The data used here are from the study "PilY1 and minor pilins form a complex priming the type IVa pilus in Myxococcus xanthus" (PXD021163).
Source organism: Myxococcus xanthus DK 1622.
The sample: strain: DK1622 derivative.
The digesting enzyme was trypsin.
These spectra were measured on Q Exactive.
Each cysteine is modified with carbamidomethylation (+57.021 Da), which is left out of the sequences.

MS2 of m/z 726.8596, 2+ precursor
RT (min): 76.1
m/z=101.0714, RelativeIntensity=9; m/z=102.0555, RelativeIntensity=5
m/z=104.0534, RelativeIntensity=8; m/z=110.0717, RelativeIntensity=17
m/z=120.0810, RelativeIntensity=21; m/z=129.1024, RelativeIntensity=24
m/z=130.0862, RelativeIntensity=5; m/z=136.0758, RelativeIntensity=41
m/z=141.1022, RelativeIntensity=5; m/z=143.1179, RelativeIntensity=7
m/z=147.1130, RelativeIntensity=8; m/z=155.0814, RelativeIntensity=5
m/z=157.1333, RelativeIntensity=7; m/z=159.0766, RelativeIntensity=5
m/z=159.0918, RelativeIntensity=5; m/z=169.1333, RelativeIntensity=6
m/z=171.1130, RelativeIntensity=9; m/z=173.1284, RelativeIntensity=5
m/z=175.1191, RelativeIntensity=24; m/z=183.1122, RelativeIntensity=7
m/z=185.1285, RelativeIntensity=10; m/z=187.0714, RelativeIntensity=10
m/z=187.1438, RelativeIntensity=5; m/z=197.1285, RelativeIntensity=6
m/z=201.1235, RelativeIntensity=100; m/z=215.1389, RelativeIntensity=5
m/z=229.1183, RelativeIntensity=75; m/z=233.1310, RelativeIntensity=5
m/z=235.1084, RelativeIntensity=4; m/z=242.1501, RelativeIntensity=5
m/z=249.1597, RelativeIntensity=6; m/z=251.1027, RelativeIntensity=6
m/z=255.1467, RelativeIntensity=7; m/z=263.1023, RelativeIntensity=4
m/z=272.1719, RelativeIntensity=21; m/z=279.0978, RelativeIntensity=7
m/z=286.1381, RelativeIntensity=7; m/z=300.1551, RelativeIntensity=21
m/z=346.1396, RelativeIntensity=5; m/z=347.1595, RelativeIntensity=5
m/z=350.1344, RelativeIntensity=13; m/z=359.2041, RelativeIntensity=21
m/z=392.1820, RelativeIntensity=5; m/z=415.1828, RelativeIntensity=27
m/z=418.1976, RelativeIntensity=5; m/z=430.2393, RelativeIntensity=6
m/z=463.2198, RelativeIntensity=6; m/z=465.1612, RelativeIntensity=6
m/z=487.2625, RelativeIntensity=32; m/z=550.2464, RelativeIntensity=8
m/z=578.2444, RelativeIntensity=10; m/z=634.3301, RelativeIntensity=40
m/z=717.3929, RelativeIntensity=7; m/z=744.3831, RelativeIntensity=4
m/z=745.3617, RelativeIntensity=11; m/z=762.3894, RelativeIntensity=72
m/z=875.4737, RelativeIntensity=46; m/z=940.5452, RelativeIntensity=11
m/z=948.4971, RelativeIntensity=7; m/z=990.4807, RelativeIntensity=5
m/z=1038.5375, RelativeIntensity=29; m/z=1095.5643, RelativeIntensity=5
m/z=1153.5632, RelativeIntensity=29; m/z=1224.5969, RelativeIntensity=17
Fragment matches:
m/z 175.1191: y1 +R
m/z 272.1719: y2 +P
m/z 359.2041: y3 +S
m/z 430.2393: y4 +A
m/z 487.2625: y5 +G
m/z 634.3301: y6 +F
m/z 762.3894: y7 +Q
m/z 875.4737: y8 +I
m/z 1038.5375: y9 +Y
m/z 1153.5632: y10 +D
m/z 1224.5969: y11 +A
m/z 229.1183: b2 +DL
m/z 300.1551: b3 +A
m/z 415.1828: b4 +D
m/z 578.2444: b5 +Y
m/z 255.1467: y2-NH3
m/z 744.3831: y7-H2O
m/z 745.3617: y7-NH3
m/z 201.1235: a2
m/z 157.1333: int LA-CO
m/z 159.0766: int AS
m/z 185.1285: int LA
m/z 187.0714: int AD
m/z 242.1501: int IQ
m/z 251.1027: int DY-CO
m/z 279.0978: int DY
m/z 350.1344: int ADY
m/z 392.1820: int DYI
m/z 463.2198: int LADY
m/z 101.0714: imm. Q
m/z 120.0810: imm. F
m/z 136.0758: imm. Y
Best candidate: DLADYIQFGASPR [secure]
Formula: C65H97N17O21 | Precursor mass error: +0.1 ppm | Matched intensity: 77% | Bonds covered: 11 of 12 | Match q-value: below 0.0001 | From protein: ATPase, AAA family (MXAN_5666, Q1D0L9) | Protein positions: 252-264 | Measured neutral mass: 1451.705 Da | Order taken from the database: D1-L2